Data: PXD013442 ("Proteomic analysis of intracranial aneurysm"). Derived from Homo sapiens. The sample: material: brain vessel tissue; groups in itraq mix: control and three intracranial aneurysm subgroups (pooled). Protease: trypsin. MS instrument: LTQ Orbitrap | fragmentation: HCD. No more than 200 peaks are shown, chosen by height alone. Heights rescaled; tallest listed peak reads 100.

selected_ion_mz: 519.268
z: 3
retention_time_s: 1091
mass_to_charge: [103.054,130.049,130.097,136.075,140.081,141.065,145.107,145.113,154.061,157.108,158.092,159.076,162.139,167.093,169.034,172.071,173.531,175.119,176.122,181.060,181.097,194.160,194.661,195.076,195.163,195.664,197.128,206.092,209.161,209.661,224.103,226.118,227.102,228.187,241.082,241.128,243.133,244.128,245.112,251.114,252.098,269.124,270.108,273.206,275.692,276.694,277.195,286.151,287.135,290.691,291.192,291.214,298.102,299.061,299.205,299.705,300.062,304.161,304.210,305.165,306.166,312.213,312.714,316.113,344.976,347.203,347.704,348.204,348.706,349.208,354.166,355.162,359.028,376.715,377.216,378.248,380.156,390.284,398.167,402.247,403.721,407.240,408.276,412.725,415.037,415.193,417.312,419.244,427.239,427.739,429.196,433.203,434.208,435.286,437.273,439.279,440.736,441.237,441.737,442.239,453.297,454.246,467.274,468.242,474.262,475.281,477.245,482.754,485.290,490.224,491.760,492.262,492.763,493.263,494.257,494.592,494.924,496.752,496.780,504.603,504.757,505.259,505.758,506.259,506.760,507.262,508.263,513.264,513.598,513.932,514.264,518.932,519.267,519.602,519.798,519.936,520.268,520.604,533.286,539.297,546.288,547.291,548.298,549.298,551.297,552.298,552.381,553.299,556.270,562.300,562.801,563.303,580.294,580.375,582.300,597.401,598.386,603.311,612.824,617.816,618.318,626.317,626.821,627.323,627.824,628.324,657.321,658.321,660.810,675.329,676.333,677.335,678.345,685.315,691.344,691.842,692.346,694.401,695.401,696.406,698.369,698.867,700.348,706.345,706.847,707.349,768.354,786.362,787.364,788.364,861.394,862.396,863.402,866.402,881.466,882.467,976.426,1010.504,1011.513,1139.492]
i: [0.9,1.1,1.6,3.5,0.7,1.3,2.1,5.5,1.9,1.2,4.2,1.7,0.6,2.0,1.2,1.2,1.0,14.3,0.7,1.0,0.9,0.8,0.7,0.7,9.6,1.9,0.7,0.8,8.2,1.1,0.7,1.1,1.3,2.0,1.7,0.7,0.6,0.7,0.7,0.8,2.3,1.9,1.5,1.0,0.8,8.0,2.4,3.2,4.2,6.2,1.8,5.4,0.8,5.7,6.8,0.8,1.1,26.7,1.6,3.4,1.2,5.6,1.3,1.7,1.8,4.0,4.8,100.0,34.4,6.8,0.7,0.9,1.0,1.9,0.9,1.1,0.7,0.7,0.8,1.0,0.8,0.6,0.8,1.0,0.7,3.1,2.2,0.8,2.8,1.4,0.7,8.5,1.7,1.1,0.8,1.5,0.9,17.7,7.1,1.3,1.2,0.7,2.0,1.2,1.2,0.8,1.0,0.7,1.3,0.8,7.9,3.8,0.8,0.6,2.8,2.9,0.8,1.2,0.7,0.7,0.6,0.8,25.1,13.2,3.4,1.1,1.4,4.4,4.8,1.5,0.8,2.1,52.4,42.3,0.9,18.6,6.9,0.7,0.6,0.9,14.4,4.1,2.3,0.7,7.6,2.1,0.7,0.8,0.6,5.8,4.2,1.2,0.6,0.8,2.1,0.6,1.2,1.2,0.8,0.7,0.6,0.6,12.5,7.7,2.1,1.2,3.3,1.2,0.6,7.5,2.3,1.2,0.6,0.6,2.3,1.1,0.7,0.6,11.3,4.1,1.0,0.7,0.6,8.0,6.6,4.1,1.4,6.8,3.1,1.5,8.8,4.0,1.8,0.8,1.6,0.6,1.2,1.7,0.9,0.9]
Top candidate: (+144.10)-K(+144.10)YDE(+57.02)ELEER, probability 90%
PTMs: an iTRAQ 4-plex tag on the N-terminus, an iTRAQ 4-plex tag on K1 and carbamidomethylation on E4 | Elemental formula: C61[13C]6H106N16[15N]2O24 | Theoretical neutral mass: 1554.7769 Da | Cleavages seen: 8 of 8 | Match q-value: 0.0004 | Taxon: Homo sapiens
What each peak is: 175.119 [y1], 304.161 [y2], 433.203 [y3], 546.288 [y4], 675.329 [y5], 861.394 [y6], 976.426 [y7], 1139.492 [y8], 417.312 [b1], 209.161 [b1^2], 580.375 [b2], 290.691 [b2^2], 695.401 [b3], 348.204 [b3^2], 881.466 [b4], 441.237 [b4^2], 1010.504 [b5], 505.758 [b5^2], 562.300 [b6^2], 626.821 [b7^2], 691.344 [b8^2], 157.108 [y1-18], 158.092 [y1-17], 286.151 [y2-18], 287.135 [y2-17], 415.193 [y3-18], 657.321 [y5-18], 496.752 [b5-18^2], 617.816 [b7-18^2], 552.381 [a2], 513.264 [precursor-18^3], 513.598 [precursor-17^3], 519.267 [precursor^3], 243.133 [internal-EL], 298.102 [internal-E(+57.02)E-18], 316.113 [internal-E(+57.02)E], 429.196 [internal-E(+57.02)EL], 136.075 [imm. Y], 176.122 [y1+i], 209.661 [b1^2+i], 291.192 [b2^2+i], 305.165 [y2+i], 306.166 [y2+2i], 348.706 [b3^2+i], 349.208 [b3^2+2i], 434.208 [y3+i], 441.737 [b4^2+i], 442.239 [b4^2+2i], 506.259 [b5^2+i], 506.760 [b5^2+2i], 507.262 [b5^2+3i], 513.932 [precursor-17^3+i], 514.264 [precursor-17^3+2i], 519.602 [precursor^3+i], 519.936 [precursor^3+2i], 520.268 [precursor^3+3i], 547.291 [y4+i], 548.298 [y4+2i], 549.298 [y4+3i], 562.801 [b6^2+i], 563.303 [b6^2+2i], 618.318 [b7-18^2+i], 627.323 [b7^2+i], 627.824 [b7^2+2i], 628.324 [b7^2+3i], 658.321 [y5-18+i], 676.333 [y5+i], 677.335 [y5+2i], 691.842 [b8^2+i], 692.346 [b8^2+2i], 696.406 [b3+i], 862.396 [y6+i], 863.402 [y6+2i], 882.467 [b4+i], 1011.513 [b5+i]